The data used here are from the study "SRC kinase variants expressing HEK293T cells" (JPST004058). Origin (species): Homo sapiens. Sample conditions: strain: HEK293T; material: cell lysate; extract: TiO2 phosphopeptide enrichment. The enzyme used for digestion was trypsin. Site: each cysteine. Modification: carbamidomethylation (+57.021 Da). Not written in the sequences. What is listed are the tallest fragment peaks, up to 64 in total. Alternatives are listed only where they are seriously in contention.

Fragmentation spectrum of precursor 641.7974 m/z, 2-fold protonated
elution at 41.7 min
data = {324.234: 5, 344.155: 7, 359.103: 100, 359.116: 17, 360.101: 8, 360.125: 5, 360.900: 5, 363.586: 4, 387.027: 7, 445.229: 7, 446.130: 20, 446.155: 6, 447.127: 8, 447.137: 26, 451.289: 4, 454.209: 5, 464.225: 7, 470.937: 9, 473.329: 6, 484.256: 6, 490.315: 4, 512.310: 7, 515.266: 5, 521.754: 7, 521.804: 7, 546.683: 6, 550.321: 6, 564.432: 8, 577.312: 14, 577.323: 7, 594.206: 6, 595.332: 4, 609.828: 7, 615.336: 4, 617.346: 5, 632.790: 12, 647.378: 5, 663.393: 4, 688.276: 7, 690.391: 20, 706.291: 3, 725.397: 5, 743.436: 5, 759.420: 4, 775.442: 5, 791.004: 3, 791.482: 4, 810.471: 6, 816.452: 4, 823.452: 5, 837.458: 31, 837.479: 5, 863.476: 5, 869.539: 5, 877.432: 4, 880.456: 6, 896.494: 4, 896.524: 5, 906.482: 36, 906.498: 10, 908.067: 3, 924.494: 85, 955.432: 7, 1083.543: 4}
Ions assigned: 359.10 y2, 446.13 y3, 706.29 y5, 464.23 b5, 577.31 b6, 690.39 b7, 837.46 b8, 924.49 b9, 688.28 y5-H2O, 955.43 y8-H2O, 906.48 b9-H2O, 896.49 a9, 632.79 prec-H2O(2+)
ID: TAHGPILFSPY[Phospho], 99%
Mods: phosphorylation on Y11
Formula: C58H84N13O18P
Calculated mass: 1281.5795 Da
Explained intensity: 52%
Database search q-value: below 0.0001
Protein match: Zinc finger protein 385A (ZNF385A, Q96PM9)
Taxon: Homo sapiens
Residues whose order the peaks leave open: T1-P5, P10-Y11